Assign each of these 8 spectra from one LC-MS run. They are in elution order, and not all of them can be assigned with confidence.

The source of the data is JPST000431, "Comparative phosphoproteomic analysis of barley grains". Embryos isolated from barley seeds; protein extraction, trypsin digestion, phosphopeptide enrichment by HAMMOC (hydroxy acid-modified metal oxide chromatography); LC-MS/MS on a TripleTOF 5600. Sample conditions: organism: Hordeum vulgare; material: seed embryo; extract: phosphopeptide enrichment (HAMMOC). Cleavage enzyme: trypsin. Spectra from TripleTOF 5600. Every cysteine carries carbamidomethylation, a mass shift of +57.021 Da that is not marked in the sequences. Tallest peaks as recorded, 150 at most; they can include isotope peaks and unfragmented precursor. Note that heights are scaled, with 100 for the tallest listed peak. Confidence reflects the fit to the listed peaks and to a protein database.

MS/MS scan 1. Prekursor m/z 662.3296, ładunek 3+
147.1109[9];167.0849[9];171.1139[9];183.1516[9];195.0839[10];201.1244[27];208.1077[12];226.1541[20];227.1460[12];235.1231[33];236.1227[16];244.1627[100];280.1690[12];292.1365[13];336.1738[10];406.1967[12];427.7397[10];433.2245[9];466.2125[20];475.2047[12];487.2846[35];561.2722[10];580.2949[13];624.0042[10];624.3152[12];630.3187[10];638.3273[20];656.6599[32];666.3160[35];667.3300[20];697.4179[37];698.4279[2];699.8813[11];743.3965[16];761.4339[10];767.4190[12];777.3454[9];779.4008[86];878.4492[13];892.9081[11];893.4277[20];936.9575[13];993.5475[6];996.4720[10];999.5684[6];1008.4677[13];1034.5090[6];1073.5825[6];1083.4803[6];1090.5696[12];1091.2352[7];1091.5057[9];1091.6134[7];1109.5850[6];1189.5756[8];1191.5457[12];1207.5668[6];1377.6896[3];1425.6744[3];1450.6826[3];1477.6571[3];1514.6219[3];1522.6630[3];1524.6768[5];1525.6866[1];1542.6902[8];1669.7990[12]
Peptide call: LSSSPHGIPTGSS[+79.9663]PIGSVPK
Assignment confidence: probable, 90%
Runners-up: LSSSPHGIPTGS[+79.9663]SPIGSVPK (outside chance, 5%)
Calculated mass: 1983.9667 Da
Mass error: +0.2 ppm
Bonds covered: 10 of 19
Stretches of unproven order: L1-S2, S3-G7, P9-T10, P14-I15, G16-V18
Annotation (first sequence):
y1: 147.1109
y2: 244.1627
y5: 487.2846
y7: 697.4179
y10: 1008.4677
y18^2+: 892.9081
b2: 201.1244
b7: 666.3160
b8: 779.4008
b11: 1034.5090
b12^2+: 561.2722
y2-H2O: 226.1541
y11-H2O: 1091.5057
precursor-NH3^3+: 656.6599
int(HG): 195.0839
int(PHG): 292.1365

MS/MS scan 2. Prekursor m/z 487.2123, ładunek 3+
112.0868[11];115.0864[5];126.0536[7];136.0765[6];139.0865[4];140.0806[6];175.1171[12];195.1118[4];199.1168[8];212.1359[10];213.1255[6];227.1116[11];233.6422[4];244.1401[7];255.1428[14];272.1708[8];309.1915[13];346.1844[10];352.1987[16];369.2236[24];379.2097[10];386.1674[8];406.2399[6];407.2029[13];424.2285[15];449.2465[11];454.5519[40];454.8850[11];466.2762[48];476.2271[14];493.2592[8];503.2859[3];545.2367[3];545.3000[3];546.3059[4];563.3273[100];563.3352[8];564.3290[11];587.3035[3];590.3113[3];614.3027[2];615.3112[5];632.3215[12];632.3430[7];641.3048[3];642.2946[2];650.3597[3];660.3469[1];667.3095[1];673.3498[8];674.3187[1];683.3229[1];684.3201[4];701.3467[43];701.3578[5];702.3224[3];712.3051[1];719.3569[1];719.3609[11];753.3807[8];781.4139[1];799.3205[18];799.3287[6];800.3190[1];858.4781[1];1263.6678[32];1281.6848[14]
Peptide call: RSYS[+79.9663]RS[+79.9663]PPPPR
Assignment confidence: secure, 98%
Calculated mass: 1458.6170 Da
Mass error: -1.3 ppm
Bonds covered: 7 of 10
Stretches of unproven order: R1-S2, S4-S6
Annotation:
y1: 175.1171
y2: 272.1708
y3: 369.2236
y4: 466.2762
y4^2+: 233.6422
y5: 563.3273
b2: 244.1401
b3: 407.2029
y2-NH3: 255.1428
y3-NH3: 352.1987
y4-NH3: 449.2465
y5-NH3: 546.3059
b2-NH3: 227.1116
b4-H3PO4: 476.2271
b5-H3PO4: 632.3215
b6-H3PO4: 799.3287
a3: 379.2097
precursor-H3PO4^3+: 454.5519
int(PP): 195.1118
imm. R-NH3: 112.0868
imm. Y: 136.0765
precursor-H3PO4^3+ 13C: 454.8850
y5 13C: 564.3290

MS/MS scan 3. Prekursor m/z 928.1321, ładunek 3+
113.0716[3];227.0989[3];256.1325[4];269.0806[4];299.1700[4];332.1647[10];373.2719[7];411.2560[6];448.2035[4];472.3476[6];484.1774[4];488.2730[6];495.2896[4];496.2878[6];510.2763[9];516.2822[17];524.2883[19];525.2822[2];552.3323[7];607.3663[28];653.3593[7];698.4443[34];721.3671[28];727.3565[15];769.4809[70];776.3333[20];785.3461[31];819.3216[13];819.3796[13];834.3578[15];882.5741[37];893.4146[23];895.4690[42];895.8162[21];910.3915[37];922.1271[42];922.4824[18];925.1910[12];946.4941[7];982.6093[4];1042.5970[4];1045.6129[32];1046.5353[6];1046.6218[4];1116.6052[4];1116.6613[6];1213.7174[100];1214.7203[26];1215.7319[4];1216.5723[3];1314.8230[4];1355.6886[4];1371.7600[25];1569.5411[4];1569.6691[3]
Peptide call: SSVLHS[+79.9663]QPKST[+79.9663]VGTPAYIAPEVLLK
Assignment confidence: outside chance, 15%
Runners-up: S[+79.9663]SVLHSQPKST[+79.9663]VGTPAYIAPEVLLK (outside chance, 15%); S[+79.9663]SVLHSQPKS[+79.9663]TVGTPAYIAPEVLLK (outside chance, 10%); SSVLHS[+79.9663]QPKSTVGT[+79.9663]PAYIAPEVLLK (outside chance, 10%); anything else (uncertain, 50%)
Annotation (first sequence):
y4: 472.3476
y6: 698.4443
y7: 769.4809
y8: 882.5741
y9: 1045.6129
y10: 1116.6613
y11: 1213.7174
y11^2+: 607.3663
y13: 1371.7600
b5: 524.2883
b14: 1569.6691
b14^2+: 785.3461
b3-H2O: 256.1325
b7-H3PO4: 721.3671
b9-H3PO4: 946.4941
b14-H2O^2+: 776.3333
a5: 496.2878
precursor-H3PO4^3+: 895.4690
precursor-H2O^3+: 922.1271
int(PAYIA): 516.2822
y9 13C: 1046.6218
y11 13C: 1214.7203
y11 13C2: 1215.7319

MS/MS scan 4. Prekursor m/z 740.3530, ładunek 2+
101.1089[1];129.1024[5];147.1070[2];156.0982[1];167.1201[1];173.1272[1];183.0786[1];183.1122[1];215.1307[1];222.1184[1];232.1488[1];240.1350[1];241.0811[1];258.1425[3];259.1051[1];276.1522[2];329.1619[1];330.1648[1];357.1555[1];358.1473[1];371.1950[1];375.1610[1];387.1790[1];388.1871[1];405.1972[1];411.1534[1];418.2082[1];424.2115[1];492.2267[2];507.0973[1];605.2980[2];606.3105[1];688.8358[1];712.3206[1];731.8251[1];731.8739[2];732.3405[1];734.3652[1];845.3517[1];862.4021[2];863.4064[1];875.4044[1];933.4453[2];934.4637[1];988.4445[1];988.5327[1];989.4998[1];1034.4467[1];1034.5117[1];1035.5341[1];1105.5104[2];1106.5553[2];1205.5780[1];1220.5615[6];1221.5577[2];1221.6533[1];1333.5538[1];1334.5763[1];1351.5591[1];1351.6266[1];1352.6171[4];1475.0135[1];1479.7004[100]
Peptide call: KMDATAQELSEEK
Assignment confidence: probable, 90%
Calculated mass: 1478.6923 Da
Mass error: -0.6 ppm
Bonds covered: 11 of 12
Stretches of unproven order: E12-K13
Annotation:
y2: 276.1522
y3: 405.1972
y4: 492.2267
y5: 605.2980
y6: 734.3652
y7: 862.4021
y8: 933.4453
y9: 1034.5117
y10: 1105.5104
y11: 1220.5615
y12: 1351.6266
b3: 375.1610
y1-H2O: 129.1024
y2-H2O: 258.1425
y3-H2O: 387.1790
y12-NH3: 1334.5763
b3-H2O: 357.1555
b3-NH3: 358.1473
a2: 232.1488
precursor-NH3^2+: 731.8251
y7 13C: 863.4064
y11 13C: 1221.5577

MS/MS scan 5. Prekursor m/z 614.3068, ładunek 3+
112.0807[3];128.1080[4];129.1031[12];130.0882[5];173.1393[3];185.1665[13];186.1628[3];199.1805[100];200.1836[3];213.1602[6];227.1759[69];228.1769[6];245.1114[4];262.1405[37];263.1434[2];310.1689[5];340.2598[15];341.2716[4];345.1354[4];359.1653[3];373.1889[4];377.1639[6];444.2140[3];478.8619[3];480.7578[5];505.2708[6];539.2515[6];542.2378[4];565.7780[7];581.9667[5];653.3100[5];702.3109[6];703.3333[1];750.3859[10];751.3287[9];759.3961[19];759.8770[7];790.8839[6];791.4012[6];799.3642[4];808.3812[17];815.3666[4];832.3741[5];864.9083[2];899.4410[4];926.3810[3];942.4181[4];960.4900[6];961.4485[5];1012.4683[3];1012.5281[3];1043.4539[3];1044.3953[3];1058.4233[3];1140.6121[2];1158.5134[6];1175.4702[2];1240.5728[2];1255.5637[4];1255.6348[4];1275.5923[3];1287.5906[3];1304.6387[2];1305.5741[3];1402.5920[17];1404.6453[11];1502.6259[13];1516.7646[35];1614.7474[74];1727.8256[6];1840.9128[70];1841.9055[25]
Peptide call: LIIVTQDTRS[+79.9663]EKDDK
Assignment confidence: favoured, 75%
Runners-up: LIIVTQDT[+79.9663]RSEKDDK (outside chance, 15%); LIIVT[+79.9663]QDTRSEKDDK (outside chance, 10%)
Annotation (first sequence):
y2: 262.1405
y3: 377.1639
y4: 505.2708
y11: 1402.5920
y12^2+: 751.3287
y13: 1614.7474
y14: 1727.8256
b2: 227.1759
b3: 340.2598
y1-H2O: 129.1031
y1-NH3: 130.0882
y2-NH3: 245.1114
y6-H3PO4: 703.3333
y8-H3PO4: 960.4900
y13-H3PO4: 1516.7646
y13-NH3^2+: 799.3642
a2: 199.1805
precursor: 1840.9128
int(IV-CO): 185.1665
int(IV): 213.1602
a2 13C: 200.1836
b2 13C: 228.1769
y2 13C: 263.1434
precursor 13C: 1841.9055

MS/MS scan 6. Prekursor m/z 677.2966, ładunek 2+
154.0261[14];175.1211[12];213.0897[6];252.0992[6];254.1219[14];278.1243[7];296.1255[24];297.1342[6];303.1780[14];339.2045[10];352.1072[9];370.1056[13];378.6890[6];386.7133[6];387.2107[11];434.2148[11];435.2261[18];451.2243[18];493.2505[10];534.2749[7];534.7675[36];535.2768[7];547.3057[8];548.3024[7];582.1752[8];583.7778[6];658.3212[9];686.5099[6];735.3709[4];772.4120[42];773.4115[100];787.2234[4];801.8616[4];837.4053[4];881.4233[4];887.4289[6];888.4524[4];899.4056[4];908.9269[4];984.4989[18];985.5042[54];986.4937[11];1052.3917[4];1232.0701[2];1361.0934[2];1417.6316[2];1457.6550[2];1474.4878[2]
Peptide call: STT[+79.9663]PDPQLMQR
Assignment confidence: favoured, 70%
Runners-up: S[+79.9663]TTPDPQLMQR (outside chance, 15%); ST[+79.9663]TPDPQLMQR (outside chance, 15%)
Annotation (first sequence):
y1: 175.1211
y2: 303.1780
y3: 434.2148
y4: 547.3057
y6: 772.4120
y6^2+: 386.7133
y7: 887.4289
y8: 984.4989
b3: 370.1056
b5: 582.1752
y5-NH3: 658.3212
y7-H2O^2+: 435.2261
y9-H3PO4^2+: 534.2749
int(PQL): 339.2045

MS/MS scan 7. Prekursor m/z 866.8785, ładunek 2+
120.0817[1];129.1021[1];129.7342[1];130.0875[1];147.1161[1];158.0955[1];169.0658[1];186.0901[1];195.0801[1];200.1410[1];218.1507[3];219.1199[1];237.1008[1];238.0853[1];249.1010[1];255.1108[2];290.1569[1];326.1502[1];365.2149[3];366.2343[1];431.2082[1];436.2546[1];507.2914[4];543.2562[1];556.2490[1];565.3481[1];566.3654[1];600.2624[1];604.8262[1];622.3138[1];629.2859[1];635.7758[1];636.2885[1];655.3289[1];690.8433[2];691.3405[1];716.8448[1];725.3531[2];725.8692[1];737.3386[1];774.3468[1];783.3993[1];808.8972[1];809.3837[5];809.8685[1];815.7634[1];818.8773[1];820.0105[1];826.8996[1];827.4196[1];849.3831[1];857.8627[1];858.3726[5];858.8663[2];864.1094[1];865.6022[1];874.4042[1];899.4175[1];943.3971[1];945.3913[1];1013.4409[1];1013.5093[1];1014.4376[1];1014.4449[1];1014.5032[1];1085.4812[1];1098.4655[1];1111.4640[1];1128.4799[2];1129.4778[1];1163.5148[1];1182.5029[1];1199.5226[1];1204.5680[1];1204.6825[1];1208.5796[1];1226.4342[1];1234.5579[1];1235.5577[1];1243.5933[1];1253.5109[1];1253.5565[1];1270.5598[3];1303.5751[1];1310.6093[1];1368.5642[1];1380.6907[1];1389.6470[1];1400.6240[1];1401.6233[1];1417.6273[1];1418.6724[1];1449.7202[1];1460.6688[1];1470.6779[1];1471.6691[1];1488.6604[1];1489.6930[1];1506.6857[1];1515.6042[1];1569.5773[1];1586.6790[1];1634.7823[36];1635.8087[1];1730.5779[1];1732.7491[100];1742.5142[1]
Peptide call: NAS[+79.9663]ATSLRDDDAAFAK
Assignment confidence: probable, 85%
Runners-up: anything else (outside chance, 15%)
Calculated mass: 1731.7465 Da
Mass error: -2.3 ppm
Bonds covered: 12 of 15
Stretches of unproven order: S6-D9
Annotation:
y1: 147.1161
y2: 218.1507
y3: 365.2149
y4: 436.2546
y5: 507.2914
y6: 622.3138
y7: 737.3386
y11: 1208.5796
y12^2+: 655.3289
y13: 1380.6907
y13^2+: 690.8433
y14^2+: 774.3468
y15^2+: 809.8685
b2: 186.0901
b10: 1111.4640
b13: 1368.5642
b14: 1515.6042
b15: 1586.6790
y1-H2O: 129.1021
y1-NH3: 130.0875
y2-H2O: 200.1410
y14-H3PO4: 1449.7202
y14-H3PO4^2+: 725.3531
b3-H3PO4: 255.1108
b4-H3PO4: 326.1502
b8-H3PO4: 783.3993
b11-H3PO4: 1128.4799
b12-H3PO4: 1199.5226
b12-H3PO4^2+: 600.2624
b13-H3PO4: 1270.5598
b13-H3PO4^2+: 635.7758
b14-H3PO4: 1417.6273
b15-H3PO4: 1488.6604
a2: 158.0955
precursor-H2O^2+: 857.8627
precursor-NH3^2+: 858.3726
precursor: 1732.7491
imm. F: 120.0817
y13^2+ 13C: 691.3405
b11-H3PO4 13C: 1129.4778

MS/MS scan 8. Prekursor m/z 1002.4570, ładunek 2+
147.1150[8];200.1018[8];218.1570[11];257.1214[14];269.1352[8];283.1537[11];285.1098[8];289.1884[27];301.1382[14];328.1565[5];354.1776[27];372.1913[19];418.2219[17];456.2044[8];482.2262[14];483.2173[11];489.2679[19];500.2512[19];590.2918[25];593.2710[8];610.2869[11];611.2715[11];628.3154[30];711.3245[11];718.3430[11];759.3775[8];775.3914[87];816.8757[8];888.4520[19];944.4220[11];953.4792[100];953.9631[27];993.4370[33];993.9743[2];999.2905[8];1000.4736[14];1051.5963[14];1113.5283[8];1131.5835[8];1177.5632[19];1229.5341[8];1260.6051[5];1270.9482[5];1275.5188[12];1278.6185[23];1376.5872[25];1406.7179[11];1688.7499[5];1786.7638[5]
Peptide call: AAGTAQQTGS[+79.9663]YIGQTAEAAK
Assignment confidence: favoured, 70%
Runners-up: AAGTAQQT[+79.9663]GSYIGQTAEAAK (outside chance, 25%)
Annotation (first sequence):
y1: 147.1150
y3: 289.1884
y4: 418.2219
y5: 489.2679
y8: 775.3914
y13: 1376.5872
y15^2+: 816.8757
b3: 200.1018
b5: 372.1913
b6: 500.2512
b7: 628.3154
b12: 1229.5341
b18: 1786.7638
y12-H3PO4: 1177.5632
y13-H3PO4: 1278.6185
y14-H3PO4: 1406.7179
b5-H2O: 354.1776
b6-H2O: 482.2262
b6-NH3: 483.2173
b7-H2O: 610.2869
b7-NH3: 611.2715
precursor-H3PO4^2+: 953.4792
precursor-H2O^2+: 993.4370